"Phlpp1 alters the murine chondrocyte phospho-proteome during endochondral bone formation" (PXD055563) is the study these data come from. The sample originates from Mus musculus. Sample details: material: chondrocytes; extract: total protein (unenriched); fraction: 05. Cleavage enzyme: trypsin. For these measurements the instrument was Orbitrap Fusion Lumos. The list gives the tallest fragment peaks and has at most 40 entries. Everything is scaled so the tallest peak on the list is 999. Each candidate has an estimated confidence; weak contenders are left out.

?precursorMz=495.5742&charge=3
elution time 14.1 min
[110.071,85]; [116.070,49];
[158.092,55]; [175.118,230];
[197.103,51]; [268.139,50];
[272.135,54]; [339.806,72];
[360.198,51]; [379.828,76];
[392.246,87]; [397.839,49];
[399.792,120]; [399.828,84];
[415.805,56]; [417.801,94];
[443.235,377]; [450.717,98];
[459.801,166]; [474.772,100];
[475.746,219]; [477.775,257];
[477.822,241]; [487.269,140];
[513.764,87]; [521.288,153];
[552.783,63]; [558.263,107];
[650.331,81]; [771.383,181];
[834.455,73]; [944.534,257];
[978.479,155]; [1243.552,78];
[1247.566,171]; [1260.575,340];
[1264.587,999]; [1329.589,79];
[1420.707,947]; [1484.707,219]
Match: [+304.2071]-SEEGRDM[+15.9949]ANR [0.90]
Precursor mass error: -0.2 ppm
Cleavages seen: 6 of 9
Source protein: Rho-related GTP-binding protein RhoC (Rhoc, Q62159)
Location: 141-150
Neutral mass: 1483.701 Da
Order not fixed by the main ion series: G4-D6, A8-N9
Peak labels:
[110.071,85] ?; [116.070,49] ?;
[158.092,55] y_1-17; [175.118,230] y_1;
[197.103,51] ?; [268.139,50] ?;
[272.135,54] y_2-17; [339.806,72] ?;
[360.198,51] y_3; [379.828,76] ?;
[392.246,87] b_1; [397.839,49] ?;
[399.792,120] ?; [399.828,84] ?;
[415.805,56] ?; [417.801,94] ?;
[443.235,377] y_4-64; [450.717,98] ?;
[459.801,166] ?; [474.772,100] ?;
[475.746,219] ?; [477.775,257] ?;
[477.822,241] ?; [487.269,140] ?;
[513.764,87] ?; [521.288,153] b_2;
[552.783,63] ?; [558.263,107] y_5-64;
[650.331,81] b_3; [771.383,181] y_7-64;
[834.455,73] ?; [944.534,257] ?;
[978.479,155] b_6; [1243.552,78] ?;
[1247.566,171] ?; [1260.575,340] ?;
[1264.587,999] ?; [1329.589,79] ?;
[1420.707,947] ?; [1484.707,219] parent